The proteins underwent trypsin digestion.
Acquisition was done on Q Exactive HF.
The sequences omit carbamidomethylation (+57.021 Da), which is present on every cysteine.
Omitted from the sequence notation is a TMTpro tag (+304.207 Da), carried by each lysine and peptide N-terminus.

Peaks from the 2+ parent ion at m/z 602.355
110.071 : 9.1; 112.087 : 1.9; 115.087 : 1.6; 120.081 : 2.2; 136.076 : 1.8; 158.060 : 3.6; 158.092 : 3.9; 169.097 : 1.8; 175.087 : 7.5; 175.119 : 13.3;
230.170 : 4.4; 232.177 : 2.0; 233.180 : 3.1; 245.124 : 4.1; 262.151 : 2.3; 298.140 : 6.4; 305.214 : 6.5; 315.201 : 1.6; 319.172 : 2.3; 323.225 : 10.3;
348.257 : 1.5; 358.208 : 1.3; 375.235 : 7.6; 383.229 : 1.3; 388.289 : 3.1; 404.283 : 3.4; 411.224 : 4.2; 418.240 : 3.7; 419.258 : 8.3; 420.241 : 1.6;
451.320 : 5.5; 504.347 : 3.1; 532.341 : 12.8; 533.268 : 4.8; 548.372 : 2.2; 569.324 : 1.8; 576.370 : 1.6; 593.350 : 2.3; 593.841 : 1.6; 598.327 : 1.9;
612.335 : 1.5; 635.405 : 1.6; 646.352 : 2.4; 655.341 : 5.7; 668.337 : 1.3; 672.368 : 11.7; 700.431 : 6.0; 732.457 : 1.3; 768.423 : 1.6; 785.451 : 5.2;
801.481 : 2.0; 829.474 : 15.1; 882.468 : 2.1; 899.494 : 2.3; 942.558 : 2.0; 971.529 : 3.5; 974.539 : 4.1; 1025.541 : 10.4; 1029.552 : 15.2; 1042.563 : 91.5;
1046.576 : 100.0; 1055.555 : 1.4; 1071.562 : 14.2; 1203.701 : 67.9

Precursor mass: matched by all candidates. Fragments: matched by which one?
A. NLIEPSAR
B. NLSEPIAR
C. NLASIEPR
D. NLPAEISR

The answer is NLPAEISR, option D.

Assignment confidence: 99%
Labelled peaks:
immonium R-NH3	112.087
y1-NH3	158.092
y1	175.119
y2-NH3	245.124
y2	262.151
int PAE	298.140
whole tag	305.214
y3-NH3	358.208
y3	375.235
int LPAE	411.224
b1	419.258
a2	504.347
b2	532.341
precursor-H2O^2+	593.350
precursor-NH3^2+	593.841
y6-NH3	655.341
y6	672.368
b4	700.431
y7-NH3	768.423
y7	785.451
a5	801.481
b5	829.474
b6	942.558
precursor	1203.701